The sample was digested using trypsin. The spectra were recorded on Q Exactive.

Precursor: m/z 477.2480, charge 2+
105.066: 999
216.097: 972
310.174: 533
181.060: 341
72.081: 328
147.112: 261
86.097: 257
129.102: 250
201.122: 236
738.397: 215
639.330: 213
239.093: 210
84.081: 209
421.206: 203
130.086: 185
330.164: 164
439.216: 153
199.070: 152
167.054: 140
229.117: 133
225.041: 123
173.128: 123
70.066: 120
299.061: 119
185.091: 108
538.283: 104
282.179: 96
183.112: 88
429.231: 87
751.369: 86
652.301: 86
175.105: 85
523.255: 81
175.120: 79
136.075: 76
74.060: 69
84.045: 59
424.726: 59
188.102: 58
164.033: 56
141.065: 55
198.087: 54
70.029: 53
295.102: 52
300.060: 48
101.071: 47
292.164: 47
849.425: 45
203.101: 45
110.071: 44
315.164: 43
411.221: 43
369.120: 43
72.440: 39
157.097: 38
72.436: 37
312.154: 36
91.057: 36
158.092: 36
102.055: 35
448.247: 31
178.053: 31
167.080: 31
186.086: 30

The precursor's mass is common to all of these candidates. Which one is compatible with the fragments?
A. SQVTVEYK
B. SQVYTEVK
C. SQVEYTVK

SQVTVEYK, candidate A. Matched fragment ions of the b and y series: 8 for A, 5 for B and 5 for C.

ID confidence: 99%
Fragment assignments:
72.081 immonium V
74.060 immonium T
84.045 immonium E-H2O
84.081 immonium K-NH3
101.071 immonium Q
102.055 immonium E
129.102 y1-H2O
130.086 y1-NH3
136.075 immonium Y
147.112 y1
173.128 int VT-CO
183.112 int VT-H2O
188.102 a2
198.087 b2-H2O
199.070 b2-NH3
201.122 int VT
216.097 b2
229.117 int VE
292.164 y2-H2O
310.174 y2
312.154 int TVE-H2O
315.164 b3
330.164 int TVE
421.206 y3-H2O
424.726 y7-H2O^2+
429.231 int VTVE
439.216 y3
538.283 y4
639.330 y5
738.397 y6
849.425 y7-NH3